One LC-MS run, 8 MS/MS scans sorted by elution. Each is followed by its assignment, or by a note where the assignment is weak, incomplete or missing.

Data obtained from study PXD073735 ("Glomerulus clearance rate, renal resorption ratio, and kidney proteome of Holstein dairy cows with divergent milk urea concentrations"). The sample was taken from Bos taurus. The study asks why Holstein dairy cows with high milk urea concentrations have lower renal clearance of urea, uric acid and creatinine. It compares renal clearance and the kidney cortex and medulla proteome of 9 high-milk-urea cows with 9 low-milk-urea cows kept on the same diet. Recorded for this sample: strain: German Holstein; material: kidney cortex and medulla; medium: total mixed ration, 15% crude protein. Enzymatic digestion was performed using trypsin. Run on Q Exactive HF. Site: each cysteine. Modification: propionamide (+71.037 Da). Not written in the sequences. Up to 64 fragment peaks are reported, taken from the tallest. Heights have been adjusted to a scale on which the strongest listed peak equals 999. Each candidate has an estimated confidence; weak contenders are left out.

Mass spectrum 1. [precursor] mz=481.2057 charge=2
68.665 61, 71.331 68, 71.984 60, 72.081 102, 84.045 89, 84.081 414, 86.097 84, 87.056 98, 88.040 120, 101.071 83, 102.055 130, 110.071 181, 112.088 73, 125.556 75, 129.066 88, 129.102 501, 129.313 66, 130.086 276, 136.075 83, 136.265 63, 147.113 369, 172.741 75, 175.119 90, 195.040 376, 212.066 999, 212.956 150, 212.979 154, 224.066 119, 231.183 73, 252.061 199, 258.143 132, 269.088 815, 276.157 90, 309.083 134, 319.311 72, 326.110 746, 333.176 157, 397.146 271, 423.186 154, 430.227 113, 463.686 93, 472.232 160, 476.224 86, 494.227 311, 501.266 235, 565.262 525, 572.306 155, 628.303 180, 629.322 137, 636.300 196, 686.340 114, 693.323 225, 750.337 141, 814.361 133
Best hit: N[Ammonia-loss]NGGAAAM[Oxidation]EK
Certainty: 0.35
Close rivals: NN[Ammonia-loss]GGAAAM[Oxidation]EK (confidence 0.35)
Matched peaks (top candidate):
68.665 61 "unassigned", 71.331 68 "unassigned", 71.984 60 "unassigned", 72.081 102 "unassigned", 84.045 89 "Imm-E-H2O", 84.081 414 "Imm-K-NH3", 86.097 84 "unassigned", 87.056 98 "Imm-N", 88.040 120 "unassigned", 101.071 83 "internal GA-CO", 102.055 130 "Imm-E", 110.071 181 "unassigned", 112.088 73 "unassigned", 125.556 75 "unassigned", 129.066 88 "internal GA", 129.102 501 "y1-H2O", 129.313 66 "unassigned", 130.086 276 "y1-NH3", 136.075 83 "unassigned", 136.265 63 "unassigned", 147.113 369 "y1", 172.741 75 "unassigned", 175.119 90 "unassigned", 195.040 376 "b2-NH3", 212.066 999 "b2", 212.956 150 "unassigned", 212.979 154 "unassigned", 224.066 119 "unassigned", 231.183 73 "unassigned", 252.061 199 "b3-NH3", 258.143 132 "y2-H2O", 269.088 815 "b3", 276.157 90 "y2", 309.083 134 "b4-NH3", 319.311 72 "unassigned", 326.110 746 "b4", 333.176 157 "unassigned", 397.146 271 "b5", 423.186 154 "y3", 430.227 113 "y4-CH4SO", 463.686 93 "unassigned", 472.232 160 "unassigned", 476.224 86 "y4-H2O", 494.227 311 "y4", 501.266 235 "y5-CH4SO", 565.262 525 "y5", 572.306 155 "y6-CH4SO", 628.303 180 "unassigned", 629.322 137 "y7-CH4SO", 636.300 196 "y6", 686.340 114 "unassigned", 693.323 225 "y7", 750.337 141 "y8", 814.361 133 "unassigned"

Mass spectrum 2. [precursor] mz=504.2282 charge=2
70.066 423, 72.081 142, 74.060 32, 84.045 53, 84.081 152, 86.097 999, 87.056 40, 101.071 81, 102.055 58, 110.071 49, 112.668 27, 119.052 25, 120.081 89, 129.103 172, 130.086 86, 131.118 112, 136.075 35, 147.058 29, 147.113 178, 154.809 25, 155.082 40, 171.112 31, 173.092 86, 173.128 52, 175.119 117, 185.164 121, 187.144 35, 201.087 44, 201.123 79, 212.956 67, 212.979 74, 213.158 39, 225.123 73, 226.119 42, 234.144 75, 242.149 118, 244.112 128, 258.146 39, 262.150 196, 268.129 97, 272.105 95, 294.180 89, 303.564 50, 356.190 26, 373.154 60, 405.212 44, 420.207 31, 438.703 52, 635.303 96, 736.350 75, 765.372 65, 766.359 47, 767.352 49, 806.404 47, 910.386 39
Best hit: PCTPDEFK
Certainty: 0.98
Close rivals: none close
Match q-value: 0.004
Order not fixed by the main ion series: P1-C2, P4-E6
Matched peaks:
70.066 423 "Imm-P", 72.081 142 "unassigned", 74.060 32 "Imm-T", 84.045 53 "Imm-E-H2O", 84.081 152 "Imm-K-NH3", 86.097 999 "unassigned", 87.056 40 "unassigned", 101.071 81 "unassigned", 102.055 58 "Imm-E", 110.071 49 "unassigned", 112.668 27 "unassigned", 119.052 25 "unassigned", 120.081 89 "Imm-F", 129.103 172 "y1-H2O", 130.086 86 "y1-NH3", 131.118 112 "unassigned", 136.075 35 "unassigned", 147.058 29 "unassigned", 147.113 178 "y1", 154.809 25 "unassigned", 155.082 40 "unassigned", 171.112 31 "unassigned", 173.092 86 "unassigned", 173.128 52 "unassigned", 175.119 117 "unassigned", 185.164 121 "unassigned", 187.144 35 "unassigned", 201.087 44 "unassigned", 201.123 79 "unassigned", 212.956 67 "unassigned", 212.979 74 "unassigned", 213.158 39 "unassigned", 225.123 73 "unassigned", 226.119 42 "unassigned", 234.144 75 "unassigned", 242.149 118 "unassigned", 244.112 128 "a2", 258.146 39 "unassigned", 262.150 196 "unassigned", 268.129 97 "unassigned", 272.105 95 "b2", 294.180 89 "y2", 303.564 50 "unassigned", 356.190 26 "unassigned", 373.154 60 "b3", 405.212 44 "y3-H2O", 420.207 31 "unassigned", 438.703 52 "unassigned", 635.303 96 "y5", 736.350 75 "y6", 765.372 65 "unassigned", 766.359 47 "unassigned", 767.352 49 "unassigned", 806.404 47 "unassigned", 910.386 39 "unassigned"

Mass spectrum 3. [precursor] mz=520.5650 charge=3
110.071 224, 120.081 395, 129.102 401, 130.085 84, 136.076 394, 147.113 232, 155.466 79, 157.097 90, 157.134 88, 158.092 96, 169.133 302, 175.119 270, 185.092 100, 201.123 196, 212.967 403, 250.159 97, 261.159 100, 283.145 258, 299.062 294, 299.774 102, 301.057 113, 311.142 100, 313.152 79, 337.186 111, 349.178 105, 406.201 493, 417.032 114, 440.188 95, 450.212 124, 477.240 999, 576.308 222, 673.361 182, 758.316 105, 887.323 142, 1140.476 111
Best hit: FYEQM[Oxidation]N[Deamidated]GPVAGSSR
Certainty: 0.85
Close rivals: FYEQ[Deamidated]M[Oxidation]NGPVAGSSR (confidence 0.05)
Order not fixed by the main ion series: F1-Y2, Q4-G7
Matched peaks (top candidate):
110.071 224 "unassigned", 120.081 395 "Imm-F", 129.102 401 "unassigned", 130.085 84 "unassigned", 136.076 394 "Imm-Y", 147.113 232 "unassigned", 155.466 79 "unassigned", 157.097 90 "unassigned", 157.134 88 "unassigned", 158.092 96 "y1-NH3", 169.133 302 "unassigned", 175.119 270 "y1", 185.092 100 "unassigned", 201.123 196 "unassigned", 212.967 403 "unassigned", 250.159 97 "unassigned", 261.159 100 "unassigned", 283.145 258 "a2", 299.062 294 "unassigned", 299.774 102 "unassigned", 301.057 113 "unassigned", 311.142 100 "b2", 313.152 79 "unassigned", 337.186 111 "y7²⁺", 349.178 105 "y3", 406.201 493 "y4", 417.032 114 "unassigned", 440.188 95 "b3", 450.212 124 "unassigned", 477.240 999 "y5", 576.308 222 "y6", 673.361 182 "y7", 758.316 105 "unassigned", 887.323 142 "b7", 1140.476 111 "unassigned"

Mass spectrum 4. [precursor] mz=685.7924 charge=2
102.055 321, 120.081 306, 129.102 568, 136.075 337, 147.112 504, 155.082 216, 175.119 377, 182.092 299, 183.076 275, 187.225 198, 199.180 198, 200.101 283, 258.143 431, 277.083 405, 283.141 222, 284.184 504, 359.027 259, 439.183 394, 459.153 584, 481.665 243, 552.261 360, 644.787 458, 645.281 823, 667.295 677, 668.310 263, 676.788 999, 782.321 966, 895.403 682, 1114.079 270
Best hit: QAEM[Oxidation]LDDLM[Dioxidation]EK
Certainty: 0.90
Close rivals: none close
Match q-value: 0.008
Order not fixed by the main ion series: Q1-A2, E3-M4, M9-E10
Matched peaks:
102.055 321 "Imm-E", 120.081 306 "unassigned", 129.102 568 "y1-H2O", 136.075 337 "unassigned", 147.112 504 "y1", 155.082 216 "unassigned", 175.119 377 "unassigned", 182.092 299 "b2-H2O", 183.076 275 "b2-NH3", 187.225 198 "unassigned", 199.180 198 "unassigned", 200.101 283 "b2", 258.143 431 "y2-H2O", 277.083 405 "internal EM[Oxidation]", 283.141 222 "unassigned", 284.184 504 "unassigned", 359.027 259 "unassigned", 439.183 394 "y3", 459.153 584 "b4-NH3", 481.665 243 "unassigned", 552.261 360 "y4", 644.787 458 "unassigned", 645.281 823 "unassigned", 667.295 677 "y5", 668.310 263 "unassigned", 676.788 999 "parent-H2O²⁺", 782.321 966 "y6", 895.403 682 "y7", 1114.079 270 "unassigned"

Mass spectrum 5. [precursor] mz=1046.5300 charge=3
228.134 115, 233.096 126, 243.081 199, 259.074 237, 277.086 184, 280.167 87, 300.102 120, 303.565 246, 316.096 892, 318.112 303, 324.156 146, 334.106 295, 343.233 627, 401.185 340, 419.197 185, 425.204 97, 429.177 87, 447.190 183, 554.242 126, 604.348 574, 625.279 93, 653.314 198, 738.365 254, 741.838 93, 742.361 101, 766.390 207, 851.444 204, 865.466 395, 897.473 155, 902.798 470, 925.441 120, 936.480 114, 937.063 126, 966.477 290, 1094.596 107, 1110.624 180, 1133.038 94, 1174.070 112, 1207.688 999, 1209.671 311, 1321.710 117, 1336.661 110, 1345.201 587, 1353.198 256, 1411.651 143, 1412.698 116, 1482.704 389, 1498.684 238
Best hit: EM[Oxidation]GLPPETEAILDKDMAAPPETEVIVPVK at M+2
Certainty: 0.60
Close rivals: none close
Matched peaks:
228.134 115 "unassigned", 233.096 126 "unassigned", 243.081 199 "unassigned", 259.074 237 "b2-H2O", 277.086 184 "b2", 280.167 87 "unassigned", 300.102 120 "unassigned", 303.565 246 "unassigned", 316.096 892 "b3-H2O", 318.112 303 "internal DMA", 324.156 146 "internal PPE", 334.106 295 "b3", 343.233 627 "y3", 401.185 340 "unassigned", 419.197 185 "a4", 425.204 97 "internal PPET", 429.177 87 "b4-H2O", 447.190 183 "b4", 554.242 126 "internal PPETE", 604.348 574 "y11²⁺", 625.279 93 "internal PPETEA", 653.314 198 "internal PPETEV", 738.365 254 "unassigned", 741.838 93 "unassigned", 742.361 101 "unassigned", 766.390 207 "unassigned", 851.444 204 "unassigned", 865.466 395 "unassigned", 897.473 155 "unassigned", 902.798 470 "unassigned", 925.441 120 "unassigned", 936.480 114 "unassigned", 937.063 126 "unassigned", 966.477 290 "unassigned", 1094.596 107 "unassigned", 1110.624 180 "unassigned", 1133.038 94 "unassigned", 1174.070 112 "unassigned", 1207.688 999 "y11", 1209.671 311 "unassigned", 1321.710 117 "unassigned", 1336.661 110 "unassigned", 1345.201 587 "y25²⁺", 1353.198 256 "unassigned", 1411.651 143 "unassigned", 1412.698 116 "unassigned", 1482.704 389 "unassigned", 1498.684 238 "unassigned"

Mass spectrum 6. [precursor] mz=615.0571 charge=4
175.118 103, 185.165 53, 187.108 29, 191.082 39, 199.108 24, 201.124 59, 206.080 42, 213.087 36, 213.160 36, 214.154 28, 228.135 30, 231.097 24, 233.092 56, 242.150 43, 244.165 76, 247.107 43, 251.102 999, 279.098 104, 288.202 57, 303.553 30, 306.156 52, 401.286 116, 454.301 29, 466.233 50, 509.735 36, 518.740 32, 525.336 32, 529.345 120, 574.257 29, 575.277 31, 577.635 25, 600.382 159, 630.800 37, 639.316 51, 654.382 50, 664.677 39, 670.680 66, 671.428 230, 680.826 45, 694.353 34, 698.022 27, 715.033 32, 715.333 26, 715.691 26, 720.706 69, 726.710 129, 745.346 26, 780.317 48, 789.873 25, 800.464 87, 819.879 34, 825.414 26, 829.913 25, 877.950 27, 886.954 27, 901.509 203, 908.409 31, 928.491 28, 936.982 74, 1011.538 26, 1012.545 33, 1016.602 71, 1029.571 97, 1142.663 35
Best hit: DYPAHTEEDKQIQTEAAQLLR at M+1
Certainty: 0.98
Close rivals: none close
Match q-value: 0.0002
Order not fixed by the main ion series: D1-Y2, T6-Q11
Matched peaks:
175.118 103 "y1", 185.165 53 "unassigned", 187.108 29 "unassigned", 191.082 39 "unassigned", 199.108 24 "unassigned", 201.124 59 "unassigned", 206.080 42 "unassigned", 213.087 36 "internal TE-H2O", 213.160 36 "unassigned", 214.154 28 "internal QI-CO", 228.135 30 "unassigned", 231.097 24 "internal TE", 233.092 56 "unassigned", 242.150 43 "internal QI", 244.165 76 "unassigned", 247.107 43 "unassigned", 251.102 999 "a2", 279.098 104 "b2", 288.202 57 "y2", 303.553 30 "unassigned", 306.156 52 "internal PAH", 401.286 116 "y3", 454.301 29 "unassigned", 466.233 50 "unassigned", 509.735 36 "unassigned", 518.740 32 "unassigned", 525.336 32 "unassigned", 529.345 120 "y4", 574.257 29 "unassigned", 575.277 31 "unassigned", 577.635 25 "unassigned", 600.382 159 "y5", 630.800 37 "unassigned", 639.316 51 "unassigned", 654.382 50 "unassigned", 664.677 39 "unassigned", 670.680 66 "y17³⁺", 671.428 230 "y6", 680.826 45 "unassigned", 694.353 34 "y18³⁺", 698.022 27 "unassigned", 715.033 32 "unassigned", 715.333 26 "unassigned", 715.691 26 "unassigned", 720.706 69 "unassigned", 726.710 129 "y19³⁺", 745.346 26 "unassigned", 780.317 48 "unassigned", 789.873 25 "unassigned", 800.464 87 "y7", 819.879 34 "b14-H2O²⁺", 825.414 26 "unassigned", 829.913 25 "unassigned", 877.950 27 "y15-NH3²⁺", 886.954 27 "unassigned", 901.509 203 "y8", 908.409 31 "unassigned", 928.491 28 "unassigned", 936.982 74 "y16²⁺", 1011.538 26 "unassigned", 1012.545 33 "y9-NH3", 1016.602 71 "unassigned", 1029.571 97 "y9", 1142.663 35 "y10"

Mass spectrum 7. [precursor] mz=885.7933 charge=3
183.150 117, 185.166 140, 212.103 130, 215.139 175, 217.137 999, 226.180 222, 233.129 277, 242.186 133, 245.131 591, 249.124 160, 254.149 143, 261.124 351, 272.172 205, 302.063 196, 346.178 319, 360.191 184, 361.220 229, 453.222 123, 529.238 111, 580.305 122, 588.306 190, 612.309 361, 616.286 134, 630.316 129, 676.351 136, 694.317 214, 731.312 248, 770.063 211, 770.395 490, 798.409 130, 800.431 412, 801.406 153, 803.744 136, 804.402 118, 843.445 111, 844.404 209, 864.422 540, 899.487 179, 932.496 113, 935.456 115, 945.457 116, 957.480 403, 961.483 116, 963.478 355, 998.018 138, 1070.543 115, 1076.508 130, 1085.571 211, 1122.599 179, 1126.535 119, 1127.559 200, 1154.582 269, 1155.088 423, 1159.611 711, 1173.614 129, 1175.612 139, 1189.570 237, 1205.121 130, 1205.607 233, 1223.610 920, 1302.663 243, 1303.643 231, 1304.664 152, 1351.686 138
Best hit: MLTPAFHYDILKPYVGIM[Oxidation]ADSVR at M+2
Certainty: 0.99
Close rivals: none close
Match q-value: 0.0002
Order not fixed by the main ion series: M1-L2, P4-A5, F6-H7, Y8-D9, G16-I17, M18-D20, S21-R23
Matched peaks:
183.150 117 "unassigned", 185.166 140 "unassigned", 212.103 130 "unassigned", 215.139 175 "internal LT", 217.137 999 "a2", 226.180 222 "unassigned", 233.129 277 "internal PY-CO", 242.186 133 "internal LK", 245.131 591 "b2", 249.124 160 "unassigned", 254.149 143 "unassigned", 261.124 351 "internal PY", 272.172 205 "unassigned", 302.063 196 "unassigned", 346.178 319 "b3", 360.191 184 "internal PYV", 361.220 229 "y3", 453.222 123 "internal PAFH", 529.238 111 "internal HYDI", 580.305 122 "y11-CH4SO²⁺", 588.306 190 "unassigned", 612.309 361 "y11²⁺", 616.286 134 "internal PAFHY", 630.316 129 "y6-CH4SO", 676.351 136 "y12²⁺", 694.317 214 "y6", 731.312 248 "internal PAFHYD", 770.063 211 "y20³⁺", 770.395 490 "a7", 798.409 130 "b7", 800.431 412 "unassigned", 801.406 153 "unassigned", 803.744 136 "y21³⁺", 804.402 118 "unassigned", 843.445 111 "unassigned", 844.404 209 "unassigned", 864.422 540 "y8", 899.487 179 "y9-CH4SO", 932.496 113 "unassigned", 935.456 115 "unassigned", 945.457 116 "unassigned", 957.480 403 "unassigned", 961.483 116 "unassigned", 963.478 355 "y9", 998.018 138 "unassigned", 1070.543 115 "y18²⁺", 1076.508 130 "b9", 1085.571 211 "unassigned", 1122.599 179 "y20-CH4SO²⁺", 1126.535 119 "y10", 1127.559 200 "unassigned", 1154.582 269 "y20²⁺", 1155.088 423 "y20²⁺ iso1", 1159.611 711 "y11-CH4SO", 1173.614 129 "unassigned", 1175.612 139 "unassigned", 1189.570 237 "b10", 1205.121 130 "y21²⁺", 1205.607 233 "y11-H2O", 1223.610 920 "y11", 1302.663 243 "b11", 1303.643 231 "unassigned", 1304.664 152 "unassigned", 1351.686 138 "y12"

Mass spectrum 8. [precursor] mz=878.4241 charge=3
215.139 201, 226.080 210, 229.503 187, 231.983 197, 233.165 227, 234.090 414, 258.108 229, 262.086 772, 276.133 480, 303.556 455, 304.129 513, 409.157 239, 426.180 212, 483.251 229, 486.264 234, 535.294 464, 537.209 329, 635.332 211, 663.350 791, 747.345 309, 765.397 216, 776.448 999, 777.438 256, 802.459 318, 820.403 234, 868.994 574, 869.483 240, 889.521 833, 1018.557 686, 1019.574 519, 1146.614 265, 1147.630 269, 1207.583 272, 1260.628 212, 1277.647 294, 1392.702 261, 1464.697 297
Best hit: SCFQPLFQFADMQEIIQNFVR at M+1
Certainty: 0.75
Close rivals: SCFQPLFQ[Deamidated]FADMQEIIQNFVR (confidence 0.25)
Matched peaks (top candidate):
215.139 201 "unassigned", 226.080 210 "unassigned", 229.503 187 "unassigned", 231.983 197 "unassigned", 233.165 227 "unassigned", 234.090 414 "a2", 258.108 229 "internal QE", 262.086 772 "b2", 276.133 480 "internal FQ", 303.556 455 "unassigned", 304.129 513 "unassigned", 409.157 239 "b3", 426.180 212 "unassigned", 483.251 229 "unassigned", 486.264 234 "internal FQPL", 535.294 464 "y4", 537.209 329 "b4", 635.332 211 "unassigned", 663.350 791 "y5", 747.345 309 "b6", 765.397 216 "unassigned", 776.448 999 "y6", 777.438 256 "unassigned", 802.459 318 "unassigned", 820.403 234 "unassigned", 868.994 574 "unassigned", 869.483 240 "unassigned", 889.521 833 "y7", 1018.557 686 "y8", 1019.574 519 "unassigned", 1146.614 265 "y9", 1147.630 269 "unassigned", 1207.583 272 "unassigned", 1260.628 212 "y10-NH3", 1277.647 294 "y10", 1392.702 261 "y11", 1464.697 297 "unassigned"